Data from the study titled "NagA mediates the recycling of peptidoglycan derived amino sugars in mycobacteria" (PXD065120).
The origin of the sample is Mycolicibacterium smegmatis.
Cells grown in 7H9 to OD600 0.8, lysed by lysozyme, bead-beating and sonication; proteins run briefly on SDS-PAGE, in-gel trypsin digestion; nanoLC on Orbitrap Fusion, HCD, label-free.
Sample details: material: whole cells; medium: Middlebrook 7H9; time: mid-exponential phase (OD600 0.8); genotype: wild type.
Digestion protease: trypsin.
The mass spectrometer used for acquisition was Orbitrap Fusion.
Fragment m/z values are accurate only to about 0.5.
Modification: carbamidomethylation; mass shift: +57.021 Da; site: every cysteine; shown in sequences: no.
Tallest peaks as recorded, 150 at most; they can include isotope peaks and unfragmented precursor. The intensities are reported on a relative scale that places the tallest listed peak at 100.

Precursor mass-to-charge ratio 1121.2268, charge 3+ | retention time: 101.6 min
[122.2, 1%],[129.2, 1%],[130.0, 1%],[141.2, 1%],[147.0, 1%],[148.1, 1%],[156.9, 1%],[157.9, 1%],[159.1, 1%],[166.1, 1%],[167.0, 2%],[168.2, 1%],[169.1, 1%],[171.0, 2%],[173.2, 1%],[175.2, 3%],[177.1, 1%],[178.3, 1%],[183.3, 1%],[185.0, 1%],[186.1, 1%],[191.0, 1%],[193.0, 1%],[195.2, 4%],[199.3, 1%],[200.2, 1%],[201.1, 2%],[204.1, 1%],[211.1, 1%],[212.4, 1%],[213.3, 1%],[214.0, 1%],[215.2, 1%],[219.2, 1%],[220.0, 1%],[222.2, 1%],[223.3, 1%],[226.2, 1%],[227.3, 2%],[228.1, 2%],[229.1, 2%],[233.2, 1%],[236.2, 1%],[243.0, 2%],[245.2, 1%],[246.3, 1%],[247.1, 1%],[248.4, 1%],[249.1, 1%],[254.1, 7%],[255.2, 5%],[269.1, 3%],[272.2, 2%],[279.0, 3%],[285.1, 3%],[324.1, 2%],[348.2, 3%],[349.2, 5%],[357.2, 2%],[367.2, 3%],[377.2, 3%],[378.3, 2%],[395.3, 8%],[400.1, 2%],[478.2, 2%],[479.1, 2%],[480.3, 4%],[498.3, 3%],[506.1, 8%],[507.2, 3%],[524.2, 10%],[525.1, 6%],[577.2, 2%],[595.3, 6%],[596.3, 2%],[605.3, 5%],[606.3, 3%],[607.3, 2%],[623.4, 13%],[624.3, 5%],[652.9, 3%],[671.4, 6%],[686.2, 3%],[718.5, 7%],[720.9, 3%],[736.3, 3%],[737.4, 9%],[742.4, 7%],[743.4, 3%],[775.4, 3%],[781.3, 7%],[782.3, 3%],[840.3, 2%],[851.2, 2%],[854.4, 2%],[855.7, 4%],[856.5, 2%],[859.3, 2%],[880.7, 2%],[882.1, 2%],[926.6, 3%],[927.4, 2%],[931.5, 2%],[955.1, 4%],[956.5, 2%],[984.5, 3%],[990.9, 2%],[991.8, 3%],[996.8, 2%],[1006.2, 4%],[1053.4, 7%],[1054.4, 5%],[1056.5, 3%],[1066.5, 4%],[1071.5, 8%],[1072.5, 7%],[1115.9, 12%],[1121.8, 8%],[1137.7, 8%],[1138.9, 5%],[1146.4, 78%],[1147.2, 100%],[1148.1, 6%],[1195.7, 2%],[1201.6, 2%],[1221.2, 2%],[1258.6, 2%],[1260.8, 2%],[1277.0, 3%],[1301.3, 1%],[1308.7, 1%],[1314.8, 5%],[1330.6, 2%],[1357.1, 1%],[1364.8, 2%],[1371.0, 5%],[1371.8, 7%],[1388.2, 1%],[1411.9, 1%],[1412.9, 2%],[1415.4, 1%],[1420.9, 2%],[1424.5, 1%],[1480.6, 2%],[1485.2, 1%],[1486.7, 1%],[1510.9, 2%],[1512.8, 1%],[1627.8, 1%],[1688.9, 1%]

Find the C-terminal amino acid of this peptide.
Residue: arginine (R).

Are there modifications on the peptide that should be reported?
Nope.

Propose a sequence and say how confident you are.
EAGHEVIGYDPRPEVSDVANLEELAGALSAPR
Certainty: near certain

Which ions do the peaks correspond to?
175.2: y(1)
272.2: y(2)
671.4: y(7)
742.4: y(8)
1510.9: y(15)
1146.4: y(22)^2+
201.1: b(2)
395.3: b(4)
524.2: b(5)
623.4: b(6)
736.3: b(7)
956.5: b(9)
1071.5: b(10)
926.6: b(17)^2+
254.1: y(2)-H2O
377.2: b(4)-H2O
506.1: b(5)-H2O
605.3: b(6)-H2O
775.4: b(8)-H2O
1053.4: b(10)-H2O
367.2: a(4)
595.3: a(6)
507.2: b(5)-H2O iso1
624.3: b(6) iso1
743.4: y(8) iso1
1054.4: b(10)-H2O iso1
1072.5: b(10) iso1

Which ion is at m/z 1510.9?
It is y(15) at m/z 1510.9: the last 15 residues (VANLEELAGALSAPR), charge 1+.

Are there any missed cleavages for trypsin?
None.

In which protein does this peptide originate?
6-phosphogluconate dehydrogenase, decarboxylating (MSMEG_0002, A0QND7), residues 21 to 52.